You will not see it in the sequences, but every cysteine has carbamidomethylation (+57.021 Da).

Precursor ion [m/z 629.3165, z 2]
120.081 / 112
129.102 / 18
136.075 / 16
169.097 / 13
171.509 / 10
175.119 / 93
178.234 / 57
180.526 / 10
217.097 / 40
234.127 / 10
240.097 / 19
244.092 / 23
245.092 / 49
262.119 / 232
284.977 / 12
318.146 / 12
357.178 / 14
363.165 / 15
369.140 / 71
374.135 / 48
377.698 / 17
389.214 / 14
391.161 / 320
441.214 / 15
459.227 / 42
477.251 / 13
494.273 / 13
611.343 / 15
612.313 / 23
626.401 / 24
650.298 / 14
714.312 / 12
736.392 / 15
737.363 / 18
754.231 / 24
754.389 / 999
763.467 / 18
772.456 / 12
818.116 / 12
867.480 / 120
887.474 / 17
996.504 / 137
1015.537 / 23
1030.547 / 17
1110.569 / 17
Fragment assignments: y6 754.389, b3 391.161, b2 262.119, y7 867.480, imm. F 120.081, y1 175.119, b2-NH3 245.092, b3-NH3 374.135, int NE 244.092, y6-NH3 737.363, y9 1110.569, y6²⁺ 377.698, imm. Y 136.075, a3 363.165, int NEI 357.178, y4 494.273, y4-NH3 477.251, int PYG 318.146, a2 234.127
Best match: FNEIPYGVYR
Confidence: 99%
Could also be: nothing close
Modifications: none | Monoisotopic mass: 1256.6190 Da | Mass error: -0.4 ppm | Matched intensity: 76% | Bonds covered: 6 of 9 | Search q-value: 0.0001 | Precursor neutral mass: 1256.618 Da | Order not fixed by the main ion series: P5-Y6, G7-Y9

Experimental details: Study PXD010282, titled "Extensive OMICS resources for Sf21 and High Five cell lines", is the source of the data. Organisms in this study: Spodoptera frugiperda and Trichoplusia ni. Experimental condition: strain: High Five; material: cells; extract: tryptic peptides, high pH reversed-phase prefractionated; method: MaxQuant Andromeda peak list, HCD FTMS. Digestion protease: trypsin. Note that fragments of known charge are reported as if singly charged.